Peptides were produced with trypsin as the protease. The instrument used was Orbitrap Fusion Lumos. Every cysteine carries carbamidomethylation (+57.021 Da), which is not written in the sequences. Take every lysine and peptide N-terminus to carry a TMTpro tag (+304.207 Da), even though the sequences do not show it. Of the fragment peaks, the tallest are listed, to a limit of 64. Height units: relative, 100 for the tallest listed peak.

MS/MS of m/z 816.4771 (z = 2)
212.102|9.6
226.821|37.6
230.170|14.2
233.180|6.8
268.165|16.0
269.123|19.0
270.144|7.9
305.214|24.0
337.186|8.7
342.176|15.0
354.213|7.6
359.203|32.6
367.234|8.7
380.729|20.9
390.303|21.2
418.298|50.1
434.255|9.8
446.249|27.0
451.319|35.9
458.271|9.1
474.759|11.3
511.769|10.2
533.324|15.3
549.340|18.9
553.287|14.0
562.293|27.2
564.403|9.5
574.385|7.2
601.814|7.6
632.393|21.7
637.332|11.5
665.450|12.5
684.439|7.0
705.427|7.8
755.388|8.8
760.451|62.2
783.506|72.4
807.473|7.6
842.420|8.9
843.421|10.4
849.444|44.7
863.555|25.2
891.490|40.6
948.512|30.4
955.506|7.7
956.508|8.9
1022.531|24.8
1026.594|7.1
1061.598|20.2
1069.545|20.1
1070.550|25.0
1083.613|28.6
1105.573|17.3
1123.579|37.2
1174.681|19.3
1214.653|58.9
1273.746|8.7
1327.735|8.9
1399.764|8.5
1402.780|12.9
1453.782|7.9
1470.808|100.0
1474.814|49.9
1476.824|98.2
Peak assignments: y3+ +PSR 359.203, y4+ +V 458.271, y6+ +IL 684.439, y7+ +V 783.506, y10+ +GAD 1026.594, y11+ +G 1083.613, y12+ +M 1214.653, b1+ +I 418.298, b2+ +M 549.340, b6+ 849.444, b7+ +V 948.512, b8+ +I 1061.598, b9+ +L 1174.681, b10+ +V 1273.746, y3-NH3+ 342.176, a1+ 390.303, prec-H2O++ 807.473, tag ion 305.214
Match: IMGGADVILVPSR
ID confidence: 99%
Chemical formula: C66[13C]7H127N17[15N]2O20S
Calculated mass: 1630.9401 Da
Mass error: -0.3 ppm
Observed mass: 1630.940 Da
Residues whose order the peaks leave open: G4-D6, P11-R13
Probably co-isolated: YGTESLNPNGLMPTTLK (3+, m/z 815.45): y1+ 451.319, y2+ 564.403, y3+ 665.450, b4+ 755.388, b5+ 842.420, y5+ 863.555, b6+ 955.506, b7+ 1069.545